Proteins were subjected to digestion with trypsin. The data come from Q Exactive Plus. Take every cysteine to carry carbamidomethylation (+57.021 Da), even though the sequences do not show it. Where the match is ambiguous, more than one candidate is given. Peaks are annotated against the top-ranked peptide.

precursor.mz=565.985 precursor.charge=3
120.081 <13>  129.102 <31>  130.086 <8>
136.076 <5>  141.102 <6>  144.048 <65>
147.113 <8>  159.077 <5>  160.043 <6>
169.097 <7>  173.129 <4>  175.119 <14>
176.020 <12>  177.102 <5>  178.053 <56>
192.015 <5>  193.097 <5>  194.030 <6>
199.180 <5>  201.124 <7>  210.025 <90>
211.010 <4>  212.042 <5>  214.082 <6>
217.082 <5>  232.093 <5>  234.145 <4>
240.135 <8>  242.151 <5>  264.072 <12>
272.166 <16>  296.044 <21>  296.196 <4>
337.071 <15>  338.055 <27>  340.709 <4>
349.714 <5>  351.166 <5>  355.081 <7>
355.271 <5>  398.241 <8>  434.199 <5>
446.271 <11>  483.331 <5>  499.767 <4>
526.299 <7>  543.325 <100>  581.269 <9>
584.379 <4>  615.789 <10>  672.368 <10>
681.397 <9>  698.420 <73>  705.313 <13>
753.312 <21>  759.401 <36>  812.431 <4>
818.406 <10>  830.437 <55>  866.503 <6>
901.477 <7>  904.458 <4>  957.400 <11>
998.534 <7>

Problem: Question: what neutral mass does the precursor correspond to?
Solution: The m/z less the proton mass (1.00728), all multiplied by 3, is 1694.933 Da.

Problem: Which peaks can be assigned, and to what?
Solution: [(175.119, "y1 +R"), (446.271, "y4 +GTI"), (543.325, "y5 +P"), (272.166, "y5²⁺"), (672.368, "y6 +E"), (759.401, "y7 +S"), (830.437, "y8 +A"), (901.477, "y9 +A"), (998.534, "y10 +P"), (499.767, "y10²⁺"), (355.271, "b3 +KII"), (483.331, "b5 +GA"), (584.379, "b6 +T"), (698.420, "b7 +N"), (349.714, "b7²⁺"), (398.241, "b8²⁺ +P"), (866.503, "b9 +A"), (526.299, "y5-NH3"), (812.431, "y8-H2O"), (681.397, "b7-NH3"), (340.709, "b7-H2O²⁺"), (141.102, "PA-CO internal"), (159.077, "AS internal"), (169.097, "PA internal"), (217.082, "SE internal"), (240.135, "PAA internal"), (242.151, "IGA internal")]

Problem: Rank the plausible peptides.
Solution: KIIGATNPAASEPGTIR
Estimated probability: 99%
Further peaks fit a co-eluting peptide: SSGFGDFGSDR [z=2] - b3 232.093, y4 434.199, y5 581.269, y7 753.312, y9 957.400